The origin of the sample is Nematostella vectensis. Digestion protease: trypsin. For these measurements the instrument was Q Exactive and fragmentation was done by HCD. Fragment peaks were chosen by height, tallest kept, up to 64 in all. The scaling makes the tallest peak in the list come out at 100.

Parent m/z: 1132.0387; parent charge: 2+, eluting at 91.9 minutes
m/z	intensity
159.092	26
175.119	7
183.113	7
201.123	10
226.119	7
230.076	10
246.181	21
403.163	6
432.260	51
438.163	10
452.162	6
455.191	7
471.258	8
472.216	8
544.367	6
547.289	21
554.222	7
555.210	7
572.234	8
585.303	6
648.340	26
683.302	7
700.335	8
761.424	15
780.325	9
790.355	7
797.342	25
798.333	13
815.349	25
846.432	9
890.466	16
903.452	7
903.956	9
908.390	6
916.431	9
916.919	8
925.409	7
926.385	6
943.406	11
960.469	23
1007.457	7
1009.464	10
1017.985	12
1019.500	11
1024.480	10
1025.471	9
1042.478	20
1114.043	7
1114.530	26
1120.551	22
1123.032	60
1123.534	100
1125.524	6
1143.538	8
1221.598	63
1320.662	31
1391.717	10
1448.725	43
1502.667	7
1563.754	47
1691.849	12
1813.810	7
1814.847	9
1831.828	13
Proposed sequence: EVDNNKDGAVTTEELTDWVK
Confidence: near certain
Modifications: none; Precursor mass error: -1.0 ppm; Intensity explained: 86%; Bonds covered: 17 of 19; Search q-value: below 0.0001; Observed mass: 2262.063 Da; Residues whose order the peaks leave open: E1-V2, V19-K20
Matched peaks: W immonium at 159.092; a2 at 201.123; DN internal at 230.076; y2 at 246.181; TDW internal at 403.163; y3 at 432.260; DNNK internal at 472.216; y4 at 547.289; b5-18 at 554.222; b5-17 at 555.210; b5 at 572.234; y5 at 648.340; b6-17 at 683.302; b6 at 700.335; y6 at 761.424; b7-18 at 797.342; b7-17 at 798.333; b7 at 815.349; y15^2 at 846.432; y7 at 890.466; y16^2 at 903.452; y16^2+i at 903.956; b17^2 at 916.431; b9-18 at 925.409; b9-17 at 926.385; b9 at 943.406; y17^2 at 960.469; b18^2 at 1009.464; y18^2 at 1017.985; y8 at 1019.500; b10-18 at 1024.480; b10-17 at 1025.471; b10 at 1042.478; y9 at 1120.551; prec-18^2 at 1123.032; prec-17^2 at 1123.534; b11-18 at 1125.524; b11 at 1143.538; y10 at 1221.598; y11 at 1320.662; y12 at 1391.717; y13 at 1448.725; b14 at 1502.667; y14 at 1563.754; y15 at 1691.849; b17-18 at 1813.810; b17 at 1831.828